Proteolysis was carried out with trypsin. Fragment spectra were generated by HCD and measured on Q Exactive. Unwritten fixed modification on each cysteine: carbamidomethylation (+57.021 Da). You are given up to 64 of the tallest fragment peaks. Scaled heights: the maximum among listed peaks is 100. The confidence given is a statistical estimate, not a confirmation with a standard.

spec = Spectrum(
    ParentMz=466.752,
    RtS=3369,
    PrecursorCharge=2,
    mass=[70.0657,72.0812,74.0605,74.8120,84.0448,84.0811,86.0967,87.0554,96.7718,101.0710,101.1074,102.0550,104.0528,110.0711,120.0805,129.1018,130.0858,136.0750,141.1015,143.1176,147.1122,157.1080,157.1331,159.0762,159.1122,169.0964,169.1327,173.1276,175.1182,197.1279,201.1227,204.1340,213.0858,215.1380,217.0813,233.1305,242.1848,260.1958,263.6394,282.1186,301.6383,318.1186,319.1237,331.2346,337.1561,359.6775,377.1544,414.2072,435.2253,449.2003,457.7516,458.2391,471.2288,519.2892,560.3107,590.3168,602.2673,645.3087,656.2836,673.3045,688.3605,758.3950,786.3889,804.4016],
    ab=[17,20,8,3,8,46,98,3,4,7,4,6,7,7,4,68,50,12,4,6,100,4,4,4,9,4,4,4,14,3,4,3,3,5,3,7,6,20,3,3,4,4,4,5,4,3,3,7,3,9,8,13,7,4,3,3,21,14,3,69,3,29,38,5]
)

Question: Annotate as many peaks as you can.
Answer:
| m/z | ion |
|---|---|
| 147.1122 | y_1 |
| 260.1958 | y_2 |
| 331.2346 | y_3 |
| 519.2892 | y_5 |
| 414.2072 | b_3 |
| 471.2288 | b_4 |
| 602.2673 | b_5 |
| 301.6383 | b_5^2 |
| 673.3045 | b_6 |
| 337.1561 | b_6^2 |
| 786.3889 | b_7 |
| 129.1018 | y_1-18 |
| 130.0858 | y_1-17 |
| 242.1848 | y_2-18 |
| 656.2836 | b_6-17 |
| 645.3087 | a_6 |
| 758.3950 | a_7 |
| 458.2391 | precursor-17^2 |
| 84.0448 | E-18 immonium |
| 84.0811 | K-17 immonium |
| 86.0967 | L/I immonium |
| 101.0710 | Q immonium |
| 101.1074 | K immonium |
| 102.0550 | E immonium |
| 104.0528 | M immonium |

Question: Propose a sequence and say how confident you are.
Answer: RQEGMALK
Match confidence: secure, 99%
Alternatives: none in contention

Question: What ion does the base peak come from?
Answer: It is y_1 at m/z 147.1122: the last residue (K), charge 1+.

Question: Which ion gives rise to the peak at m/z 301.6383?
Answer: m/z 301.6383 is labelled b_5^2, which refers to the first 5 residues (RQEGM), charge 2+.

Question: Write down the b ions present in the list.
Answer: b3, b4, b5, b6 and b7.

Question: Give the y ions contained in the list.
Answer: y1, y2, y3 and y5.